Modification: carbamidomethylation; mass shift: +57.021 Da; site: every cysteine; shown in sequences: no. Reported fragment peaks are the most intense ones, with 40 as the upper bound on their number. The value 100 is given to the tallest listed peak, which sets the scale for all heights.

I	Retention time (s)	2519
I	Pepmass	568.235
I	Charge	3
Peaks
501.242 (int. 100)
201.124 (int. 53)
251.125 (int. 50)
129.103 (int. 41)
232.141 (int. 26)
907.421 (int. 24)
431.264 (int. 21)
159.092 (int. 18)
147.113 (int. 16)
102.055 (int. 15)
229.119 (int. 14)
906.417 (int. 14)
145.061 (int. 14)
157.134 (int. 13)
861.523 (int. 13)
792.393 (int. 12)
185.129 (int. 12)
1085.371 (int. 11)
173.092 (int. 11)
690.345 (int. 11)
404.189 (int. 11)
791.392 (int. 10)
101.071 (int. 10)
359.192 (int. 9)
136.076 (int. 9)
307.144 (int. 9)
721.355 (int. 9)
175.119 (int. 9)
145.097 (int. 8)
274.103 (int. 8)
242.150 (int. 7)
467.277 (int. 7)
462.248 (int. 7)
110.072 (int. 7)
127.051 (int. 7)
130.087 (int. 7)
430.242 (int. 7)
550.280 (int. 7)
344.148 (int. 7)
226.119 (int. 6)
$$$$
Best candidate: GDWDSHGCSTVPGDGR (confidence 90%)
Formula: C68H99N23O27S | Calculated monoisotopic mass: 1701.6801 Da | Bond coverage: 4 of 15 | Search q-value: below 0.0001 | Stretches of unproven order: G1-V11, G13-D14
Matched peaks: 175.119: y1 | 232.141: y2 | 404.189: y4 | 501.242: y5 | 251.125: y5^2+ | 1085.371: b10-H2O | 145.061: a2 | 110.072: H immonium | 159.092: W immonium

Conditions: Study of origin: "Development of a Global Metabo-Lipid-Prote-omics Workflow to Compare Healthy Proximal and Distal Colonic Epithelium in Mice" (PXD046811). Origin (species): Mus musculus. The sample: genotype: wild type; health: healthy. The digest was prepared with trypsin. Mass spectrometer: Q Exactive HF-X. Fragmentation method: HCD.